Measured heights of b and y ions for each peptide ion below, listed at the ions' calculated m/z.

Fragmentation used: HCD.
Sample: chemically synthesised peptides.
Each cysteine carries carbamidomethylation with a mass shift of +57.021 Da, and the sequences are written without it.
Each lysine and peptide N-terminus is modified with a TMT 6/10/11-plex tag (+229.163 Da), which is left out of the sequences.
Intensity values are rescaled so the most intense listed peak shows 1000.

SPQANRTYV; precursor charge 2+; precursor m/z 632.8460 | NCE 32
(281.150,150) y2
(317.202,1000) b1
(442.251,400) b6 2+
(474.749,100) y8 2+
(492.775,140) b7 2+
(538.298,50) y4
(542.314,170) b3
(574.307,260) b8 2+
(613.351,170) b4
(652.341,40) y5
(723.378,70) y6
(727.394,100) b5
(851.437,40) y7
(948.490,600) y8

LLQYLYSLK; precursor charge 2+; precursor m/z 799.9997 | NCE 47
(343.254,1000) b1
(376.276,340) y1
(456.338,400) b2
(489.360,110) y2
(576.392,140) y3
(584.397,440) b3
(739.455,90) y4
(747.460,180) b4
(852.539,40) y5
(860.544,80) b5
(1015.603,20) y6
(1023.608,20) b6

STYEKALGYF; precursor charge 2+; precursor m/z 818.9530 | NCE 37
(166.086,50) y1
(317.202,380) b1
(329.150,50) y2
(418.250,320) b2
(534.310,740) b5 2+
(569.829,1000) b6 2+
(581.313,310) b3
(626.371,650) b7 2+
(654.882,880) b8 2+
(710.356,800) b4
(736.414,250) b9 2+
(927.550,250) y6
(1056.593,130) y7
(1067.614,170) b5
(1138.651,60) b6
(1219.656,110) y8
(1308.756,30) b8
(1320.704,100) y9

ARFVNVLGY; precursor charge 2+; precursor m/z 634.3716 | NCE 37
(182.081,290) y1
(239.103,290) y2
(301.207,20) b1
(352.187,40) y3
(352.226,30) b4 2+
(409.248,1000) b5 2+
(457.308,50) b2
(458.782,870) b6 2+
(515.324,590) b7 2+
(543.835,350) b8 2+
(604.377,20) b3
(703.445,40) b4
(817.488,480) b5
(916.557,360) b6
(967.536,20) y8
(1029.641,80) b7
(1086.662,60) b8

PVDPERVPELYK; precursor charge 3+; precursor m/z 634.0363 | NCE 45
(327.223,10) b1
(376.276,300) y1
(426.291,170) b2
(462.261,30) b6 2+
(539.339,220) y2
(541.318,1000) b3
(567.348,60) y7 2+
(624.843,10) b9 2+
(638.371,30) b4
(652.423,170) y3
(680.395,260) y9 2+
(681.385,40) b10 2+
(767.414,70) b5
(781.466,70) y4
(878.518,310) y5
(923.515,10) b6
(977.587,80) y6

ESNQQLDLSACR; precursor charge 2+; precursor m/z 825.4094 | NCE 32
(175.119,190) y1
(335.150,40) y2
(359.213,270) b1
(406.187,50) y3
(446.245,90) b2
(493.219,100) y4
(560.288,120) b3
(606.303,1000) y5
(688.346,160) b4
(721.330,120) y6
(834.414,80) y7
(929.489,140) b6
(962.472,80) y8
(1044.516,800) b7
(1090.531,70) y9
(1157.600,130) b8
(1204.574,80) y10
(1244.632,90) b9
(1291.606,270) y11
(1315.669,60) b10
(1475.700,90) b11

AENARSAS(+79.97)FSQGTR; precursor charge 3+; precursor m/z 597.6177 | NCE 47
(175.119,1000) y1
(276.167,70) y2
(301.207,420) b1
(333.188,200) y3
(386.219,350) b5 2+
(429.735,80) b6 2+
(430.250,670) b2
(461.247,170) y4
(465.254,110) b7 2+
(544.293,800) b3
(548.279,340) y5
(615.330,380) b4
(695.347,220) y6

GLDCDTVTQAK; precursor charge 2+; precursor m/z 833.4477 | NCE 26
(287.192,90) b1
(376.276,360) y1
(400.276,180) b2
(447.313,320) y2
(515.303,1000) b3
(575.371,160) y3
(675.333,60) b4
(676.419,350) y4
(775.488,120) y5
(790.360,740) b5
(876.535,650) y6
(891.408,140) b6
(990.476,220) b7
(1091.524,120) b8
(1151.593,680) y8
(1219.583,170) b9
(1266.620,150) y9
(1290.620,210) b10
(1379.704,50) y10

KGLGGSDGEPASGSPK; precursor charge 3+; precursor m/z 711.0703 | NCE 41
(237.168,80) y2 2+
(294.218,30) b1 2+
(322.728,50) b2 2+
(376.276,200) y1
(379.270,60) b3 2+
(407.781,50) b4 2+
(436.292,60) b5 2+
(436.756,20) y7 2+
(473.328,1000) y2
(479.808,60) b6 2+
(537.321,810) b7 2+
(560.361,130) y3
(565.832,320) b8 2+
(587.428,140) b1
(617.382,280) y4
(630.353,480) b9 2+
(644.450,60) b2
(678.880,150) b10 2+
(704.414,440) y5
(714.398,60) b11 2+
(757.914,10) b12 2+
(775.451,230) y6
(786.425,20) b13 2+
(814.555,40) b4
(871.577,30) b5
(872.504,300) y7
(958.609,20) b6
(1058.568,50) y9
(1073.635,170) b7
(1130.657,70) b8
(1259.700,150) b9

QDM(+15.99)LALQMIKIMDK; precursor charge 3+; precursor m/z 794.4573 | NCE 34
(358.229,286) b1
(376.276,1000) y1
(473.256,428) b2
(491.303,143) y2
(546.846,143) y5 2+
(603.388,143) y6 2+
(622.343,286) y3
(732.938,143) y8 2+
(735.427,286) y4
(823.972,286) b10 2+
(824.998,143) y10 2+
(880.514,143) b11 2+
(881.540,143) y11 2+
(955.058,143) y12 2+
(1003.548,286) b13 2+